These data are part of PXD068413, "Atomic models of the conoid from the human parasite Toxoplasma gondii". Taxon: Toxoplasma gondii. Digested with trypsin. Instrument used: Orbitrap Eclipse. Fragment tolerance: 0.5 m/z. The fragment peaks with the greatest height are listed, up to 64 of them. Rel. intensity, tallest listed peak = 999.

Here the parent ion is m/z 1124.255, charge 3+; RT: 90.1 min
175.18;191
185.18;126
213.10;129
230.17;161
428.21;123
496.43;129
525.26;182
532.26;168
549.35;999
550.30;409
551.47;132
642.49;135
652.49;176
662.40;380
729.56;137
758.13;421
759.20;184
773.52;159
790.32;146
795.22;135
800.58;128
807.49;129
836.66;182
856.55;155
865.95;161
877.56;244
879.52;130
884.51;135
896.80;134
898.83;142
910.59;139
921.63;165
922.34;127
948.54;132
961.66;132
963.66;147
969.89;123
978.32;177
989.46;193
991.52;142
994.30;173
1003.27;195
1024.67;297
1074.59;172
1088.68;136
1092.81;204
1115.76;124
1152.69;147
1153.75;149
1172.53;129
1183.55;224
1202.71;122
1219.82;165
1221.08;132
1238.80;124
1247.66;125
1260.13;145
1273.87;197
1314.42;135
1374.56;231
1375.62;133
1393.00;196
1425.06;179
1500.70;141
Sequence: VLPVILHGDASVAGQGVVYETLQM(+15.99)SQLPNYR (99%)
Modified residues: oxidation on M24 | Backbone bonds with an ion: 11 of 30 | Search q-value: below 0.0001 | Protein match: 2-oxoglutarate dehydrogenase, mitochondrial (TGME49_244200, S8F732) | Position in protein: 475-505 | Protein's organism: Toxoplasma gondii | Neutral mass: 3369.743 Da
Ion assignments:
175.18;191 <y1>
185.18;126 <a2>
213.10;129 <b2>
230.17;161 <n/a>
428.21;123 <n/a>
496.43;129 <n/a>
525.26;182 <n/a>
532.26;168 <n/a>
549.35;999 <y4>
550.30;409 <y4 13C>
551.47;132 <n/a>
642.49;135 <n/a>
652.49;176 <n/a>
662.40;380 <y5>
729.56;137 <b15^2>
758.13;421 <b16^2>
759.20;184 <n/a>
773.52;159 <n/a>
790.32;146 <n/a>
795.22;135 <n/a>
800.58;128 <n/a>
807.49;129 <b17^2>
836.66;182 <n/a>
856.55;155 <n/a>
865.95;161 <n/a>
877.56;244 <y7>
879.52;130 <y14^2>
884.51;135 <n/a>
896.80;134 <n/a>
898.83;142 <n/a>
910.59;139 <n/a>
921.63;165 <n/a>
922.34;127 <n/a>
948.54;132 <y16-H2O^2>
961.66;132 <n/a>
963.66;147 <n/a>
969.89;123 <n/a>
978.32;177 <n/a>
989.46;193 <n/a>
991.52;142 <n/a>
994.30;173 <b20-H2O^2>
1003.27;195 <b20^2>
1024.67;297 <y8>
1074.59;172 <n/a>
1088.68;136 <n/a>
1092.81;204 <n/a>
1115.76;124 <n/a>
1152.69;147 <y9>
1153.75;149 <n/a>
1172.53;129 <n/a>
1183.55;224 <n/a>
1202.71;122 <n/a>
1219.82;165 <n/a>
1221.08;132 <n/a>
1238.80;124 <b24-H2O^2>
1247.66;125 <y10-H2O or b24^2>
1260.13;145 <n/a>
1273.87;197 <n/a>
1314.42;135 <n/a>
1374.56;231 <n/a>
1375.62;133 <n/a>
1393.00;196 <n/a>
1425.06;179 <n/a>
1500.70;141 <n/a>